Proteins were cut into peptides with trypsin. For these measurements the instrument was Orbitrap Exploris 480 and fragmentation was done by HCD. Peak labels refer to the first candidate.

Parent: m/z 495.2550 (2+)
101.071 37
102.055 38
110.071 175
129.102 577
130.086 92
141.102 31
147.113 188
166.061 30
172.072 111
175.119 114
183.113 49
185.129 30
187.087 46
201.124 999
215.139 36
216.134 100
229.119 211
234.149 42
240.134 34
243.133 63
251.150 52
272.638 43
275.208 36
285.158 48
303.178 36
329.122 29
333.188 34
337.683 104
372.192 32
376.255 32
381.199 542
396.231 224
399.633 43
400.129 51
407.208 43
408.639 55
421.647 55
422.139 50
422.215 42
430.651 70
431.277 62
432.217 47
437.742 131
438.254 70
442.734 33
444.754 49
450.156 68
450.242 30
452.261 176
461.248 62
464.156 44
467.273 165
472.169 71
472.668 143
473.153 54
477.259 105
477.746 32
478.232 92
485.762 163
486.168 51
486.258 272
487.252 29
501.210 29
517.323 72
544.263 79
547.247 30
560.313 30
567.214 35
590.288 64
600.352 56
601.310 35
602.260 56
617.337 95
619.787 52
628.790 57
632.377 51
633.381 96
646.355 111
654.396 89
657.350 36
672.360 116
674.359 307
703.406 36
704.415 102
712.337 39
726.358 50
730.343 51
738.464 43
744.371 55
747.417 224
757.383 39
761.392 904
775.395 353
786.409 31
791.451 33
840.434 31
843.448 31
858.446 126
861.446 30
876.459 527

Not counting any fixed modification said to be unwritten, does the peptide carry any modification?
No, none to report.

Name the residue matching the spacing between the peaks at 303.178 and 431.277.
The spacing comes out at 128.099. That corresponds to lysine (K), residue mass 128.095.

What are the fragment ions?
101.071,imm(Q)
102.055,imm(E)
175.119,y1
201.124,a2
229.119,b2
303.178,y2
337.683,y6^2
372.192,y7-H2O^2
381.199,y7^2
431.277,y3
437.742,y8^2
560.313,y4
617.337,y5
674.359,y6
744.371,y7-NH3
761.392,y7

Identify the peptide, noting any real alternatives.
1. DLSGGEKQR, very strong